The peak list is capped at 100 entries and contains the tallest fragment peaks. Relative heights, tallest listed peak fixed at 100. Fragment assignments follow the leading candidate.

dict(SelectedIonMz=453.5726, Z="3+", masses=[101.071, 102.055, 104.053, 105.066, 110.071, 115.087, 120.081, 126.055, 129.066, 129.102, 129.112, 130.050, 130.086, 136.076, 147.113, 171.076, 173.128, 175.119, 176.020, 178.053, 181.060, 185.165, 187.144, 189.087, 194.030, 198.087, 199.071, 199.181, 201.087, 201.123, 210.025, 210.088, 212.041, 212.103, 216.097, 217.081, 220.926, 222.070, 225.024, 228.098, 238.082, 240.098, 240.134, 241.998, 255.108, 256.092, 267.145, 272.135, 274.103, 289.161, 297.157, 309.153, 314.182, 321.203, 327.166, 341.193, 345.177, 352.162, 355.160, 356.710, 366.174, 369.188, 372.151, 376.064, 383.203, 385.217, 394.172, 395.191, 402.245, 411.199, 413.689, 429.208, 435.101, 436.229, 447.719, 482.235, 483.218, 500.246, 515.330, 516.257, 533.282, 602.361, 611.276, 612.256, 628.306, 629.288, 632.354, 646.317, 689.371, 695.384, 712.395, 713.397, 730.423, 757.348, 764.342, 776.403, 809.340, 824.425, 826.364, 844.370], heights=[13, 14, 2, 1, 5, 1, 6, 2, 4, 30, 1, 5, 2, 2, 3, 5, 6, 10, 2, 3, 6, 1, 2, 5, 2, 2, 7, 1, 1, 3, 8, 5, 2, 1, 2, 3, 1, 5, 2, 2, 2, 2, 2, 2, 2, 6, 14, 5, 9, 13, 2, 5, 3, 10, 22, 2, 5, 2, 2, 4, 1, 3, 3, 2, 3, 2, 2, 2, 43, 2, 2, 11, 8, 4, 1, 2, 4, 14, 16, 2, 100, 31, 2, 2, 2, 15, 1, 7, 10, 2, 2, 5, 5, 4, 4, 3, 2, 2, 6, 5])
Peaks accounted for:
y1	175.119
y2	289.161
y3	402.245
y4	515.330
y5	602.361
y6	730.423
b3	314.182
b4	429.208
b5	500.246
b6	629.288
b7	757.348
y2-NH3	272.135
y3-NH3	385.217
y6-NH3	713.397
y6-H2O 2+	356.710
b3-NH3	297.157
b4-H2O	411.199
b5-H2O	482.235
b5-NH3	483.218
b6-H2O	611.276
b6-NH3	612.256
b8-H2O	826.364
b8-H2O 2+	413.689
int GQDA	372.151
Q immonium	101.071
E immonium	102.055
R immonium	129.112
Call: KGQDAEQSLLNR, probability 0.99
Molecular formula: C55H95N19O21
Calculated mass: 1357.6950 Da
Precursor error: +0.7 ppm
Share of listed intensity explained: 37%
Bond coverage: 9 of 11
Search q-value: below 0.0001
Observed mass: 1357.696 Da

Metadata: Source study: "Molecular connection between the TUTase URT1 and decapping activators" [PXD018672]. The sample is from Arabidopsis thaliana. Enzymatic digestion was performed using trypsin.